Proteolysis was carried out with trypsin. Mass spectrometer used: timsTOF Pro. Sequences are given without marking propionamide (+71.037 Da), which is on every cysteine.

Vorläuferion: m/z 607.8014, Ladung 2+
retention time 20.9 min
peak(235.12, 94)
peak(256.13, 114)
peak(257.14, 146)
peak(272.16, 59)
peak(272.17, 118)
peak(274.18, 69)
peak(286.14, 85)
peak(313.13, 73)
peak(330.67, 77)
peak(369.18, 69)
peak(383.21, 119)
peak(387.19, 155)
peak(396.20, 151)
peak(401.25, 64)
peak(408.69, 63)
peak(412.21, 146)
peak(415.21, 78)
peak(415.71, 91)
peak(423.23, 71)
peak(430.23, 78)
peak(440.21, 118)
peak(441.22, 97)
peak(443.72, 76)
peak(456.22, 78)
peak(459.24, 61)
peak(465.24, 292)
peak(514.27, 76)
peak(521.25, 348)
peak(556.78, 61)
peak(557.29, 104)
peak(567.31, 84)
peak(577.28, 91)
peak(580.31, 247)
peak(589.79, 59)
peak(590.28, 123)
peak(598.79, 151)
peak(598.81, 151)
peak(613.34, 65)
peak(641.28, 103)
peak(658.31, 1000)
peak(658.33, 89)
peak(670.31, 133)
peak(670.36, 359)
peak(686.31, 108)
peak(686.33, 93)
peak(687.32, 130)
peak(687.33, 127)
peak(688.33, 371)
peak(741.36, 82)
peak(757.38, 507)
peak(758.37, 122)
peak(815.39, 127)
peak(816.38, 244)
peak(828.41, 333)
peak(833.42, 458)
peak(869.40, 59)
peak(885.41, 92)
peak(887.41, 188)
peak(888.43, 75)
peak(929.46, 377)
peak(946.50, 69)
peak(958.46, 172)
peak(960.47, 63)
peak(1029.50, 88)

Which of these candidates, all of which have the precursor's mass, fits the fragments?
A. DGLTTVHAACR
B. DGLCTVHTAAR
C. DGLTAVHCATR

Answer: C (DGLTAVHCATR). The b and y ion matches total 5 for A, 3 for B and 9 for C.

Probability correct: 0.99
What each peak is: 521.25 = y(4); 658.31 = y(5); 757.38 = y(6); 828.41 = y(7); 929.46 = y(8); 465.24 = y(8)^2; 286.14 = b(3); 387.19 = b(4); 557.29 = b(6); 641.28 = y(5)-NH3; 369.18 = b(4)-H2O; 440.21 = b(5)-H2O; 598.79 = p-H2O^2; 272.16 = internal GLT